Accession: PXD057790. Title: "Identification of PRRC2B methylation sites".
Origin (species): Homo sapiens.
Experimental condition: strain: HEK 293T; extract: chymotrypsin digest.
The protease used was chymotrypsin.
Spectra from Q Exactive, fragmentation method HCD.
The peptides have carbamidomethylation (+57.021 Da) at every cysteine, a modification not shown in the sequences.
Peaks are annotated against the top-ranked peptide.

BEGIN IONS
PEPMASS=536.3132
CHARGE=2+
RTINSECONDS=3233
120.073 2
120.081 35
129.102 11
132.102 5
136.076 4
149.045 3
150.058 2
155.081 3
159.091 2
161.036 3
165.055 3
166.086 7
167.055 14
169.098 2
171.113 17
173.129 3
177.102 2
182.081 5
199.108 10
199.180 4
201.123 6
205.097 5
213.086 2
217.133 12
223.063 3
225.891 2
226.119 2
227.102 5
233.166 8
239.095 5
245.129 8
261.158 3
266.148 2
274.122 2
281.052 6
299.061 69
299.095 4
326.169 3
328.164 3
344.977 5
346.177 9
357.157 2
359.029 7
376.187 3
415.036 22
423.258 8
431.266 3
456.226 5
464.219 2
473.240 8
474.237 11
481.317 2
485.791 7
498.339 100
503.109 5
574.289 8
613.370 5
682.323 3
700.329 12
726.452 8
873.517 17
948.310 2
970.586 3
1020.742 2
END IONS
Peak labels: 132.102 [y1 +L], 498.339 [y4 +PRL], 613.370 [y5 +D], 726.452 [y6 +I], 873.517 [y7 +F], 485.791 [y8++ +P], 199.108 [b2 +TP], 346.177 [b3 +F], 574.289 [b5 +ID], 481.317 [y4-NH3], 328.164 [b3-H2O], 171.113 [a2], 213.086 [int. DP], 217.133 [int. PF-CO], 233.166 [int. FI-CO], 245.129 [int. PF], 261.158 [int. FI], 326.169 [int. IDP], 376.187 [int. FID], 473.240 [int. PFID], 120.081 [Imm-F]
Suggested sequence: TPFIDPRLL [99%]
Calculated monoisotopic mass: 1070.6124 Da | Precursor mass error: -0.5 ppm | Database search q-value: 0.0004 | Protein match: Mitogen-activated protein kinase kinase kinase kinase 4 (MAP4K4, O95819) | Protein positions: 857-865 | Protein's organism: Homo sapiens | Precursor neutral mass: 1070.612 Da